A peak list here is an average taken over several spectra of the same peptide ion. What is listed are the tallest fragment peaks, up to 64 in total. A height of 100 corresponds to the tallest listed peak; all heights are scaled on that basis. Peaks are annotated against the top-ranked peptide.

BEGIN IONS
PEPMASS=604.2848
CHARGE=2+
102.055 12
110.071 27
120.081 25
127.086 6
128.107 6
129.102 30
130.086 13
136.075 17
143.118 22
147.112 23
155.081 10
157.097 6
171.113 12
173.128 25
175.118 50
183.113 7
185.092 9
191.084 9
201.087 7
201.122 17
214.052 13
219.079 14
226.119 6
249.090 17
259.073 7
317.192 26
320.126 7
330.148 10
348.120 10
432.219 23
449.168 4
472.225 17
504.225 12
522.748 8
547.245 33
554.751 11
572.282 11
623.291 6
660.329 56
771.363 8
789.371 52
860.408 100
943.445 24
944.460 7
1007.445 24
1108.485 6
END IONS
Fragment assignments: {"102.055": "immonium E", "173.128": "a2+", "175.118": "y1+", "183.113": "b2-H2O+", "191.084": "internal M(+15.99)A-CO", "201.087": "internal AE", "201.122": "b2+", "219.079": "internal M(+15.99)A", "249.090": "internal TM(+15.99)", "317.192": "y3+", "320.126": "internal TM(+15.99)A", "330.148": "b3-H2O+", "348.120": "internal M(+15.99)AE", "432.219": "y4+", "449.168": "internal TM(+15.99)AE", "472.225": "y9-CH4SO++", "504.225": "y9++", "522.748": "y10-CH4SO++", "547.245": "y5+", "554.751": "y10++", "572.282": "p-CH4SO++", "660.329": "y6+", "771.363": "y7-H2O+", "789.371": "y7+", "860.408": "y8+", "943.445": "y9-CH4SO+", "944.460": "y9-CH4SO+ 13C", "1007.445": "y9+", "1108.485": "y10+"}
Top candidate: VTM(+15.99)AELDDAAR (99%)
PTMs: oxidation on M3 | Calculated monoisotopic mass: 1206.5551 Da | Protein match: Periplasmic beta-glucosidase (bglX, P33363) | Residues: 337-347

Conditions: The origin of the sample is Escherichia coli. Acquired with HCD fragmentation.